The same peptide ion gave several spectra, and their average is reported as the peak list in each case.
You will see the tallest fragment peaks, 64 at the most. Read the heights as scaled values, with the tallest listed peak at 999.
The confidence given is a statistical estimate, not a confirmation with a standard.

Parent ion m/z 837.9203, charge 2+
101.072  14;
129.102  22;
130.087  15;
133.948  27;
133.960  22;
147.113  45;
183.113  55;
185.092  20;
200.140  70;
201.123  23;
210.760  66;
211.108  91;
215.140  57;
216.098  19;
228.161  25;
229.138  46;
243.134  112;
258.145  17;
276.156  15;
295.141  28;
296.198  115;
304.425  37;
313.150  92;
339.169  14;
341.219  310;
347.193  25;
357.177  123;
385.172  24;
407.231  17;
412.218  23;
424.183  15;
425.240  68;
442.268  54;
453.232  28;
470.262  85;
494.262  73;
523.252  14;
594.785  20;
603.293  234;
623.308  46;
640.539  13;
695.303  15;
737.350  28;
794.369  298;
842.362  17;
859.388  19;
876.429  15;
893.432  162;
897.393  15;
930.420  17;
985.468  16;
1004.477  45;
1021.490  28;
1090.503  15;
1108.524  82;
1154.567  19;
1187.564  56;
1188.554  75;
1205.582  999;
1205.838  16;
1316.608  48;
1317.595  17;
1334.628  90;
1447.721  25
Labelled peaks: 147.113: y1 +K, 276.156: y2 +E, 347.193: y3 +A, 494.262: y4 +F, 623.308: y5 +E, 737.350: y6 +N, 794.369: y7 +G, 893.432: y8 +V, 1021.490: y9 +Q, 1108.524: y10 +S, 1205.582: y11 +P, 603.293: y11(2+), 1334.628: y12 +E, 1447.721: y13 +L, 341.219: b3 +LNL, 470.262: b4 +E, 129.102: y1-18, 130.087: y1-17, 258.145: y2-18, 1004.477: y9-17, 1187.564: y11-18, 1188.554: y11-17, 594.785: y11-17(2+), 1316.608: y12-18, 1317.595: y12-17, 211.108: b2-17, 453.232: b4-17, 200.140: a2, 442.268: a4, 185.092: PS internal, 215.140: LE-28 internal, 216.098: SQ internal, 243.134: LE internal, 295.141: PSQ-18 internal, 313.150: PSQ internal, 339.169: NLE-18 internal, 357.177: NLE internal, 412.218: PSQV internal, 101.072: Imm-Q
Possible peptides:
1) LNLEPSQVGNEFAEK 99%
Intensity explained: 83%
Species: Escherichia coli
Order not fixed by the main ion series: L1-N2

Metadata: Sample from Escherichia coli. Tandem mass spectra were obtained by HCD.